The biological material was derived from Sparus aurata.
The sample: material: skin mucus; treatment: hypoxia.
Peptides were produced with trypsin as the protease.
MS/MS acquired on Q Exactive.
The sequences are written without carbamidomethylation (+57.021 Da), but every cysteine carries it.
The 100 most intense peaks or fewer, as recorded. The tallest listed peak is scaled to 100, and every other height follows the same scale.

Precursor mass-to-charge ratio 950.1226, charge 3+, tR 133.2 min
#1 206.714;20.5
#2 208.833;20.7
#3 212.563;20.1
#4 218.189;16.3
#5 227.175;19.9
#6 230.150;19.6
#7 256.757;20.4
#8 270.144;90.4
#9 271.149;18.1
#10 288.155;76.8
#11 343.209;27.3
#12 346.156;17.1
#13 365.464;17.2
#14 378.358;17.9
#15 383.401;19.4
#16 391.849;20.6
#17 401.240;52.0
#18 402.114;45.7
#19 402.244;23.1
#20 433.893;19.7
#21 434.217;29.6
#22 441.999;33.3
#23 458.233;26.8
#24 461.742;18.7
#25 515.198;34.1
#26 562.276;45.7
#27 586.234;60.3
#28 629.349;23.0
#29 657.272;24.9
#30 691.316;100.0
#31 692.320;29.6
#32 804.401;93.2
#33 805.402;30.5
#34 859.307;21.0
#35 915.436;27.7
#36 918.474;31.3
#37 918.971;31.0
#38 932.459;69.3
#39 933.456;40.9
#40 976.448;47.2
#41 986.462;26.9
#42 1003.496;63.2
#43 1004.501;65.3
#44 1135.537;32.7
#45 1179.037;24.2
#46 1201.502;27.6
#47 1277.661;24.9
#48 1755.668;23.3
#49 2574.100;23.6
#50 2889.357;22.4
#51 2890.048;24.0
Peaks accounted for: 434.217 y3 +CVR, 562.276 y4 +Q, 691.316 y5 +E, 804.401 y6 +L, 932.459 y7 +Q, 1003.496 y8 +A, 288.155 b3 +SSI, 401.240 b4 +L, 629.349 b6 +LD, 915.436 y7-17, 986.462 y8-17, 270.144 b3-18, 1135.537 b20-17^2+, 227.175 int. IL, 271.149 b3-18 M+1, 402.244 b4 M+1, 692.320 y5 M+1, 805.402 y6 M+1, 933.456 y7 M+1, 1004.501 y8 M+1
Candidate peptides:
#1 SSILLDVKPWDDETDMAQLEQCVR [0.90]
Modifications: only the fixed ones
Calculated monoisotopic mass: 2847.3419 Da
Explained intensity: 54%
Bond coverage: 9 of 23
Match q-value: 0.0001
Protein match: Eukaryotic translation elongation factor 1 delta a (guanine nucleotide exchange protein) (eef1da, A0A671VHR0)
Location: 395-418
Observed mass: 2847.346 Da